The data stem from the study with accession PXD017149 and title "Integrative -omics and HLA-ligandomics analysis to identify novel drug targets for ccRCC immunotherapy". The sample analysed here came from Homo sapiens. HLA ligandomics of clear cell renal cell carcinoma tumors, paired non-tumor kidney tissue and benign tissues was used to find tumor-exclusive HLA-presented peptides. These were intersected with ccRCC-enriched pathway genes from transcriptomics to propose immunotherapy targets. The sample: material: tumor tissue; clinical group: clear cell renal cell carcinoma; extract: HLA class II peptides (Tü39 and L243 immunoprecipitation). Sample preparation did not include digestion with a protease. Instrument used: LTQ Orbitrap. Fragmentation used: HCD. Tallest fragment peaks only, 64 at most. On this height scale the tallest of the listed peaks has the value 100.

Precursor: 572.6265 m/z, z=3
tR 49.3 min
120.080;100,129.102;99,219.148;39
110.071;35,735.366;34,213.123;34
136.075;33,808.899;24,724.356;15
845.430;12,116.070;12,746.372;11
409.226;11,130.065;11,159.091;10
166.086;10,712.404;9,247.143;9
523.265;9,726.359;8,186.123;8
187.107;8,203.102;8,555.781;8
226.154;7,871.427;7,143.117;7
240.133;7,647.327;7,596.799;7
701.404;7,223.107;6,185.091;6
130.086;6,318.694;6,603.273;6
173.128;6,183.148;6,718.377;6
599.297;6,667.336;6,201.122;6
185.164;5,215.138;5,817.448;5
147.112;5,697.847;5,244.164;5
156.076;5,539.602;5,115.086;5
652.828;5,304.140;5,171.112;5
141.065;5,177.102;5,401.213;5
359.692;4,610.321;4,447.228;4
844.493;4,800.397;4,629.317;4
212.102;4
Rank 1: VFGFRTHFGGGKTTGF, 0.99
Mods: none; Calculated monoisotopic mass: 1714.8580 Da; Mass error: -0.2 ppm; Matched intensity: 43%; Bond coverage: 8 of 15; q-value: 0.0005; Protein match: Small ribosomal subunit protein eS24 (RPS24, P62847); Location: 57-72; Species: Homo sapiens; Neutral mass: 1714.858 Da
Annotated peaks: 120.080 is immonium F, 219.148 is a2, 110.071 is immonium H, 735.366 is y14++, 808.899 is y15++, 724.356 is y8, 166.086 is y1, 247.143 is b2, 726.359 is y14-H2O++, 186.123 is internal GK, 203.102 is internal TT, 871.427 is y9, 223.107 is y2, 185.091 is internal TT-H2O, 667.336 is y7, 697.847 is y13-H2O++, 539.602 is y15+++, 610.321 is y6